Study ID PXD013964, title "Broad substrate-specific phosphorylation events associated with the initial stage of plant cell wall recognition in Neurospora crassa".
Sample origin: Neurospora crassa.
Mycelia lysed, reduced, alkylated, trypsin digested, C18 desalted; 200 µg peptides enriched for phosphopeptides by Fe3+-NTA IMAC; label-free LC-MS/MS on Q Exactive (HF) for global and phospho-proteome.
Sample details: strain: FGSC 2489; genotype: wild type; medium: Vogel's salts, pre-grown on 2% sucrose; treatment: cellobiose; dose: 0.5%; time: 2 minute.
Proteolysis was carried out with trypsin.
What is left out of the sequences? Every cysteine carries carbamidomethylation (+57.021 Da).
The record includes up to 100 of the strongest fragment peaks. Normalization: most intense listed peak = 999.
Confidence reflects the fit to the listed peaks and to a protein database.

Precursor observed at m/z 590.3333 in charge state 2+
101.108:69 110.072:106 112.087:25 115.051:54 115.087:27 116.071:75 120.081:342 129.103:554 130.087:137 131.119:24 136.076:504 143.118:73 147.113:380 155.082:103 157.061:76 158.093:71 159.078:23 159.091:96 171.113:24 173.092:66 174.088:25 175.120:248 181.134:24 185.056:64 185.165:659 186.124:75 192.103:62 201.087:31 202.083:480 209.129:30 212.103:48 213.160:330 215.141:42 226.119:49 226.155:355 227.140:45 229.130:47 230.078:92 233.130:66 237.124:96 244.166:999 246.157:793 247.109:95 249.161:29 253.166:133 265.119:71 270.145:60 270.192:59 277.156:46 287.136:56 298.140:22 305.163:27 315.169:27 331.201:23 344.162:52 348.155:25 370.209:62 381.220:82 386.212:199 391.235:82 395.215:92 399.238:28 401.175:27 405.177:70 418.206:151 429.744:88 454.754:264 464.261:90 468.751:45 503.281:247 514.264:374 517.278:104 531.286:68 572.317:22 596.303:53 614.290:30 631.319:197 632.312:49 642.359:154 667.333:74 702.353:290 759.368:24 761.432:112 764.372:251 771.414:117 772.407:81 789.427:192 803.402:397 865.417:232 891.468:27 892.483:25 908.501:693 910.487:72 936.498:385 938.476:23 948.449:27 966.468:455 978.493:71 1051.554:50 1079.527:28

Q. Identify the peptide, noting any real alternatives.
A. LREDKFFPK
Confidence: highly likely

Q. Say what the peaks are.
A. 101.108 is K immonium; 112.087 is R-NH3 immonium; 120.081 is F immonium; 129.103 is y1-H2O; 130.087 is y1-NH3; 147.113 is y1; 226.155 is y2-H2O; 227.140 is y2-NH3; 244.166 is y2; 253.166 is b2-NH3; 270.192 is b2; 386.212 is b6-H2O++; 391.235 is y3; 395.215 is b6++; 399.238 is b3; 468.751 is b7++; 514.264 is b4; 517.278 is b8++; 642.359 is b5; 761.432 is a6; 771.414 is b6-H2O; 772.407 is b6-NH3; 789.427 is b6; 908.501 is a7; 936.498 is b7

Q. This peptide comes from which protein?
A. rRNA 2'-O-methyltransferase fibrillarin (nop-1, Q9HE26), residues 288 to 296.